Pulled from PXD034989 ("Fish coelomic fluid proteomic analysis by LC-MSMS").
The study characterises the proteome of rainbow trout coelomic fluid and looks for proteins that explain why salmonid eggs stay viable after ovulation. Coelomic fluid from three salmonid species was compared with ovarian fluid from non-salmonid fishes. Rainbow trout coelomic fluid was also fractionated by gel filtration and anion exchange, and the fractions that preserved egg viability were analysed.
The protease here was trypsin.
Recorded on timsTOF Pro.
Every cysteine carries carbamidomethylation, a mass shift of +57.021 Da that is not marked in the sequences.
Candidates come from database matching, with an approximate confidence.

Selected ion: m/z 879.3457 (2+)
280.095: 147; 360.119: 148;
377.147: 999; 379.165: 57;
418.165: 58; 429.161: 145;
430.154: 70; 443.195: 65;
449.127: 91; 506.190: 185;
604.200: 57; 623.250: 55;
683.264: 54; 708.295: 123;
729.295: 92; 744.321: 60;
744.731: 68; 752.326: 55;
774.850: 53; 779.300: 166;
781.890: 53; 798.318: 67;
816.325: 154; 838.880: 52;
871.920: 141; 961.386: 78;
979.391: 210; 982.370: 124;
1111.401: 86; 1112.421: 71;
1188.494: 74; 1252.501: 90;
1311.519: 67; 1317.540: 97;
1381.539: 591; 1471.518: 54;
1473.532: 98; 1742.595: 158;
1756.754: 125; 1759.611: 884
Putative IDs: {"HM[+15.9949]TQTNSYSWEPNM[+15.9949]": 0.90}
Cleavages seen: 6 of 13
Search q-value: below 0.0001
Neutral mass: 1756.677 Da
Labelled peaks:
280.095: 147 y2; 360.119: 148 y3-NH3;
377.147: 999 y3; 379.165: 57 unknown;
418.165: 58 unknown; 429.161: 145 unknown;
430.154: 70 unknown; 443.195: 65 unknown;
449.127: 91 unknown; 506.190: 185 y4;
604.200: 57 unknown; 623.250: 55 unknown;
683.264: 54 unknown; 708.295: 123 unknown;
729.295: 92 b6; 744.321: 60 unknown;
744.731: 68 unknown; 752.326: 55 b7-CH4SO;
774.850: 53 unknown; 779.300: 166 y6;
781.890: 53 unknown; 798.318: 67 b7-H2O;
816.325: 154 b7; 838.880: 52 unknown;
871.920: 141 unknown; 961.386: 78 b8-H2O;
979.391: 210 b8; 982.370: 124 unknown;
1111.401: 86 unknown; 1112.421: 71 unknown;
1188.494: 74 b10-CH4SO; 1252.501: 90 b10;
1311.519: 67 unknown; 1317.540: 97 b11-CH4SO;
1381.539: 591 b11; 1471.518: 54 unknown;
1473.532: 98 unknown; 1742.595: 158 unknown;
1756.754: 125 unknown; 1759.611: 884 unknown